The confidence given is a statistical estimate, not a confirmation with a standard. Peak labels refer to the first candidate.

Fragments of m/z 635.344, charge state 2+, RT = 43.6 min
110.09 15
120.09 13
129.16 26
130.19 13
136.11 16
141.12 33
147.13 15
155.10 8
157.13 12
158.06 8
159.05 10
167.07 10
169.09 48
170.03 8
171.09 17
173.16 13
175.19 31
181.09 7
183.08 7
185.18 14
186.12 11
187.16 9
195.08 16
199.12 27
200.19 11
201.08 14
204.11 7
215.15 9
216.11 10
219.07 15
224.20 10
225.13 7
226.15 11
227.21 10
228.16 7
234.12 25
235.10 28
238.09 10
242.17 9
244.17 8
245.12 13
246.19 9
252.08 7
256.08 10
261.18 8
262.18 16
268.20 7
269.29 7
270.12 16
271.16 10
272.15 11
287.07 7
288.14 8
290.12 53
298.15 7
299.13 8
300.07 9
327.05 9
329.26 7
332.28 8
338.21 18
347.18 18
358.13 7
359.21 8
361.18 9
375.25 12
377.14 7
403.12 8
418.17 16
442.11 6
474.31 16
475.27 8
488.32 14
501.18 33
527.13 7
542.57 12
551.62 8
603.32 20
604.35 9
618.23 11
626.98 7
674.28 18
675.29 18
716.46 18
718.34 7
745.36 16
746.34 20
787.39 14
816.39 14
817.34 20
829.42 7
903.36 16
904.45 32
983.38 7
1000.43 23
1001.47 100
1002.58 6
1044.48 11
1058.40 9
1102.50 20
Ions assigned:
175.19	y(1) +R
262.18	y(2) +S
361.18	y(3) +V
474.31	y(4) +I
603.32	y(5) +E
674.28	y(6) +A
745.36	y(7) +A
816.39	y(8) +A
903.36	y(9) +S
1000.43	y(10) +P
501.18	y(10)++
169.09	b(2) +AP
270.12	b(3) +T
157.13	y(1)-H2O
245.12	y(2)-NH3
252.08	b(3)-H2O
141.12	a(2)
242.17	a(3)
604.35	y(5) M+1
Top hit: APTPSAAAEIVSR (confidence 99%)
Formula: C54H92N16O19
Calculated monoisotopic mass: 1268.6725 Da
Explained intensity: 25%
Bond coverage: 11 of 12
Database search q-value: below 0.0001
Precursor neutral mass: 1268.673 Da
Order not shown by the fragments: A1-P2

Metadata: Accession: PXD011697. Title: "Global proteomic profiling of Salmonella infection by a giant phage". Material from Salmonella phage SPN3US was analysed. Sample conditions: material: cells; medium: M9CA medium with glucose. Digestion protease: trypsin. Acquired on Orbitrap Fusion Lumos. The fragment scans are low resolution (about ±0.5 m/z).